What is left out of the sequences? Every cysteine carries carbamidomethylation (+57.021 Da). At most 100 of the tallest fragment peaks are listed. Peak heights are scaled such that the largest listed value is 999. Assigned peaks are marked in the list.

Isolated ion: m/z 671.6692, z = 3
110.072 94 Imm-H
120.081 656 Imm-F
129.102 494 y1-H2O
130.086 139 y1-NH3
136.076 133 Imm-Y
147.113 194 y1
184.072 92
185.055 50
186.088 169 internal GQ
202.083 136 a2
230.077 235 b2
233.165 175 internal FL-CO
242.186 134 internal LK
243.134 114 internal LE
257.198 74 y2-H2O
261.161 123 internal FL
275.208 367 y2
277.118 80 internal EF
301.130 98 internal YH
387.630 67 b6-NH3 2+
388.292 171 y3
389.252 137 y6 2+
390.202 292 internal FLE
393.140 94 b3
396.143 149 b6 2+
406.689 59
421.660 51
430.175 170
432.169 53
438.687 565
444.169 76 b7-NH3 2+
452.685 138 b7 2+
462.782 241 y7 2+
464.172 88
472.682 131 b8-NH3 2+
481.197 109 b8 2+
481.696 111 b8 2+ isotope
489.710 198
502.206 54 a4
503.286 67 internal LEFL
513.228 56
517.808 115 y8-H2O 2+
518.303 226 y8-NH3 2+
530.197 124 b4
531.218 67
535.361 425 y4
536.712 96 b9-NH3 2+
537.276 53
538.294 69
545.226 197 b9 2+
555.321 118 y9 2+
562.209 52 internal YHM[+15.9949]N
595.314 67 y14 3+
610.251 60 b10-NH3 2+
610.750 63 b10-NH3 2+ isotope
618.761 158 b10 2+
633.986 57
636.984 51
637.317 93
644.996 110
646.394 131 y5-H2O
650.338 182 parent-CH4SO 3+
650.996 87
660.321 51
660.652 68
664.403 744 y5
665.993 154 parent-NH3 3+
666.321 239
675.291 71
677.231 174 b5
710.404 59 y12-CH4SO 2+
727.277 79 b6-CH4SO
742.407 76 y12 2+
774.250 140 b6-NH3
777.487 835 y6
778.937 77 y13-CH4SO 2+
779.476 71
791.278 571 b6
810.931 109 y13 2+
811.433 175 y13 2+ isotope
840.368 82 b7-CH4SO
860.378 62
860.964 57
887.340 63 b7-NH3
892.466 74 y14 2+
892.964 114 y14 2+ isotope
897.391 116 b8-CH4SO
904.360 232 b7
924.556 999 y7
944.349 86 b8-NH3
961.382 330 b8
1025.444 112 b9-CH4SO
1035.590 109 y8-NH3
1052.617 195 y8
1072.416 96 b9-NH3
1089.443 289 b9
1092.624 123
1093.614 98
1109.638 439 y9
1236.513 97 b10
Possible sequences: {"NDYHM[+15.9949]NLGQFLEFLKK": "confident, 99%"}
Chemical formula: C92H137N23O26S | Calculated monoisotopic mass: 2011.9826 Da | Precursor mass error: +1.6 ppm | Share of listed intensity explained: 83% | Bond coverage: 14 of 15

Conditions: Sampled organism(s): Homo sapiens. Digestion protease: trypsin. Fragmented using HCD.